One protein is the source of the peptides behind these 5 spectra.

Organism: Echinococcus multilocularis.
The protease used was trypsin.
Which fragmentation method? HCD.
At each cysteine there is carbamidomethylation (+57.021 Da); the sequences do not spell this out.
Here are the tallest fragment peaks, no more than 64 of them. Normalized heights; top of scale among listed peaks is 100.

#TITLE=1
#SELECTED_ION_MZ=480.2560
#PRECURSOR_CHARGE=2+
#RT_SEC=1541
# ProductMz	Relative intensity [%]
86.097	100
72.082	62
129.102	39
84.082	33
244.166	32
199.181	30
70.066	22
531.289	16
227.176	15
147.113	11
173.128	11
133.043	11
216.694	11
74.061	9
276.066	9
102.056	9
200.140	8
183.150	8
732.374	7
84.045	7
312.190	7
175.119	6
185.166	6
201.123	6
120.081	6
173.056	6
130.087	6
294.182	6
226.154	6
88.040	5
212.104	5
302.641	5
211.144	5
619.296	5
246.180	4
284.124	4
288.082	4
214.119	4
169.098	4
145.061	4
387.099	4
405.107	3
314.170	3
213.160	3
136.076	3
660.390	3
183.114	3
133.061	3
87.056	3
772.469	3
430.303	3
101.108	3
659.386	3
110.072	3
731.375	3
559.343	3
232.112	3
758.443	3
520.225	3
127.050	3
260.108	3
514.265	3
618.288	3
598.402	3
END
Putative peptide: DGDIEAIVK
Probability correct: 99%
Other possibilities: n/a
Fragment matches:
| m/z | ion |
|---|---|
| 147.11 | y1 |
| 246.18 | y2 |
| 430.30 | y4 |
| 559.34 | y5 |
| 173.06 | b2 |
| 288.08 | b3 |
| 129.10 | y1-H2O |
| 130.09 | y1-NH3 |
| 88.04 | a1 |
| 145.06 | a2 |
| 314.17 | int(IEA) |
| 72.08 | immonium V |
| 84.05 | immonium E-H2O |
| 84.08 | immonium K-NH3 |
| 86.10 | immonium L/I |
| 101.11 | immonium K |
| 102.06 | immonium E |

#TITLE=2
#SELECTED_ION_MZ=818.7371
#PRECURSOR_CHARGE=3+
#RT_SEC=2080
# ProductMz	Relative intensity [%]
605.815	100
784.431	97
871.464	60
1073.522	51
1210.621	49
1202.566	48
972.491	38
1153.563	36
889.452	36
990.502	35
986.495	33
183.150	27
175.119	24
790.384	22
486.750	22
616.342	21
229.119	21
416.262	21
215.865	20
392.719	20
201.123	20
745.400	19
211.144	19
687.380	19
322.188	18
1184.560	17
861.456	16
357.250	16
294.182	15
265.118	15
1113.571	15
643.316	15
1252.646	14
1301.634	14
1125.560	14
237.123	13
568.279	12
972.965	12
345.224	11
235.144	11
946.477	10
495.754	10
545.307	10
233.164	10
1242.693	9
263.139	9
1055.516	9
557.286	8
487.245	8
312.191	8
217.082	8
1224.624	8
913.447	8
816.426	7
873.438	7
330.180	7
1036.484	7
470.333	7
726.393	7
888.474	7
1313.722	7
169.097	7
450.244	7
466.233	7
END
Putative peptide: SQDRGVFVTYVESDSPAAEAGLR
Probability correct: 99%
Other possibilities: n/a
Fragment matches:
| m/z | ion |
|---|---|
| 175.12 | y1 |
| 345.22 | y3 |
| 416.26 | y4 |
| 545.31 | y5 |
| 616.34 | y6 |
| 687.38 | y7 |
| 784.43 | y8 |
| 392.72 | y8 2+ |
| 871.46 | y9 |
| 986.50 | y10 |
| 1073.52 | y11 |
| 1202.57 | y12 |
| 1301.63 | y13 |
| 643.32 | b6 |
| 790.38 | b7 |
| 889.45 | b8 |
| 990.50 | b9 |
| 495.75 | b9 2+ |
| 1153.56 | b10 |
| 1055.52 | y11-H2O |
| 1184.56 | y12-H2O |
| 972.49 | b9-H2O |
| 486.75 | b9-H2O 2+ |
| 487.25 | b9-NH3 2+ |
| 568.28 | b10-H2O 2+ |
| 861.46 | a8 |
| 169.10 | int(PA) |
| 201.12 | int(VT) |
| 217.08 | int(ES) |
| 229.12 | int(VE) |
| 235.14 | int(YV-CO) |
| 237.12 | int(TY-CO) |
| 263.14 | int(YV) |
| 265.12 | int(TY) |
Likely also present: ALHAGLALSTDDLPIK (2+), giving b3 322.19, y3 357.25, b5 450.24, y4 470.33, y8 888.47, y12 1242.69

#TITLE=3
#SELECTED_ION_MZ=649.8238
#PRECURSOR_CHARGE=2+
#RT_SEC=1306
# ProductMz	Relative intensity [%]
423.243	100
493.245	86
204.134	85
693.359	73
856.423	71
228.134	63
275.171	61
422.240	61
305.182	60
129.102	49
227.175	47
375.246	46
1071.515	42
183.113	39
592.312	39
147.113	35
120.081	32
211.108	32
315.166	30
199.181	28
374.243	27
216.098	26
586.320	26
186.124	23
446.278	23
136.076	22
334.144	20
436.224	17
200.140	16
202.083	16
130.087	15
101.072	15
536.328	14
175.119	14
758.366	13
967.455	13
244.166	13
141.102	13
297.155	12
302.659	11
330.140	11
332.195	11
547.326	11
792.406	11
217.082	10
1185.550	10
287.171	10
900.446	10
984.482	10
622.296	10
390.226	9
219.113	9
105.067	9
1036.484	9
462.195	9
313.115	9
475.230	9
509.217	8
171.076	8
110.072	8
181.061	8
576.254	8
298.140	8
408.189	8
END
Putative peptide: INSQYTVGMTGK
Probability correct: 99%
Other possibilities: n/a
Fragment matches:
| m/z | ion |
|---|---|
| 147.11 | y1 |
| 204.13 | y2 |
| 305.18 | y3 |
| 436.22 | y4 |
| 493.25 | y5 |
| 592.31 | y6 |
| 693.36 | y7 |
| 856.42 | y8 |
| 984.48 | y9 |
| 1071.52 | y10 |
| 1185.55 | y11 |
| 228.13 | b2 |
| 315.17 | b3 |
| 129.10 | y1-H2O |
| 130.09 | y1-NH3 |
| 186.12 | y2-H2O |
| 475.23 | y5-H2O |
| 967.46 | y9-NH3 |
| 211.11 | b2-NH3 |
| 297.16 | b3-H2O |
| 298.14 | b3-NH3 |
| 200.14 | a2 |
| 287.17 | a3 |
| 202.08 | int(NS) |
| 216.10 | int(SQ) |
| 330.14 | int(NSQ) |
| 101.07 | immonium Q |
| 136.08 | immonium Y |

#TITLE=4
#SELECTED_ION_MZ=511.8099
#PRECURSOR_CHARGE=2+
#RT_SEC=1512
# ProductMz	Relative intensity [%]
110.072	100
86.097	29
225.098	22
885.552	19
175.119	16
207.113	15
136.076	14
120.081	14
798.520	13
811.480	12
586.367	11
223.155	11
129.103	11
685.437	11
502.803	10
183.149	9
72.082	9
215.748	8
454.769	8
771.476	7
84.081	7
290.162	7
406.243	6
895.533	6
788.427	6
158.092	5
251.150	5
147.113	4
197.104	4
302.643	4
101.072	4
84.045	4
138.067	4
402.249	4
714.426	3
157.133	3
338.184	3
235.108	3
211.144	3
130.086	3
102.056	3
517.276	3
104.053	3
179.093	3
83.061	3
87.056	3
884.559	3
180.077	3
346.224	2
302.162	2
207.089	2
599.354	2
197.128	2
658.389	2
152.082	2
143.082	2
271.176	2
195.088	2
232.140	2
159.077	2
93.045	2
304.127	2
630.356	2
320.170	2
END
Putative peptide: HSLVGLQLR
Probability correct: 99%
Other possibilities: n/a
Fragment matches:
| m/z | ion |
|---|---|
| 175.12 | y1 |
| 586.37 | y5 |
| 685.44 | y6 |
| 798.52 | y7 |
| 885.55 | y8 |
| 225.10 | b2 |
| 338.18 | b3 |
| 158.09 | y1-NH3 |
| 271.18 | y2-NH3 |
| 207.09 | b2-H2O |
| 320.17 | b3-H2O |
| 197.10 | a2 |
| 502.80 | parent-H2O 2+ |
| 72.08 | immonium V |
| 84.05 | immonium Q-NH3 |
| 86.10 | immonium L/I |
| 101.07 | immonium Q |
| 110.07 | immonium H |

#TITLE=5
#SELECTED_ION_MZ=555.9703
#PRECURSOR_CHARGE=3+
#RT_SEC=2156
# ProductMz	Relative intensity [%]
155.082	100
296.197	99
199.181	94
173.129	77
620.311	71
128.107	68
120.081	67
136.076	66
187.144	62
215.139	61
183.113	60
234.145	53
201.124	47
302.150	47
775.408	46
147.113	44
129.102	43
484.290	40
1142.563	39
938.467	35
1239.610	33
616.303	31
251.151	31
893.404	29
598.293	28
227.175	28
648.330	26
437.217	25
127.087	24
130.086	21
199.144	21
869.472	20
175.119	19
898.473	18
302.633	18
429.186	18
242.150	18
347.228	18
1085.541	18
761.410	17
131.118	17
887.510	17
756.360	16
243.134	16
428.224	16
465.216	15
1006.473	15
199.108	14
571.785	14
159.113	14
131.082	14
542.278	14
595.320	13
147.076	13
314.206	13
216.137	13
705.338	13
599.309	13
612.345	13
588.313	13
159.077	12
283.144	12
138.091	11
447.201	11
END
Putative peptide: VTLIPGFYYQHLSK
Probability correct: 99%
Other possibilities: n/a
Fragment matches:
| m/z | ion |
|---|---|
| 147.11 | y1 |
| 234.15 | y2 |
| 347.23 | y3 |
| 484.29 | y4 |
| 612.35 | y5 |
| 775.41 | y6 |
| 938.47 | y7 |
| 1085.54 | y8 |
| 1142.56 | y9 |
| 571.79 | y9 2+ |
| 1239.61 | y10 |
| 620.31 | y10 2+ |
| 201.12 | b2 |
| 314.21 | b3 |
| 129.10 | y1-H2O |
| 130.09 | y1-NH3 |
| 216.14 | y2-H2O |
| 595.32 | y5-NH3 |
| 183.11 | b2-H2O |
| 296.20 | b3-H2O |
| 173.13 | a2 |
| 127.09 | int(PG-CO) |
| 155.08 | int(PG) |
| 187.14 | int(TL-CO) |
| 199.18 | int(LI-CO) |
| 215.14 | int(TL) |
| 227.18 | int(LI) |
| 251.15 | int(HL) |
| 302.15 | int(PGF) |
| 429.19 | int(YQH) |
| 465.22 | int(PGFY) |
| 120.08 | immonium F |
| 136.08 | immonium Y |

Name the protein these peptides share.
Syndecan binding protein syntenin (EmuJ_000453900, A0A068Y2H8).

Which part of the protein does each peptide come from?
HSLVGLQLR (113-121), SQDRGVFVTYVESDSPAAEAGLR (122-144), INSQYTVGMTGK (152-163), DGDIEAIVK (206-214), VTLIPGFYYQHLSK (258-271).

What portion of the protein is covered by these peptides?
They cover 67 of 288 residues (23%).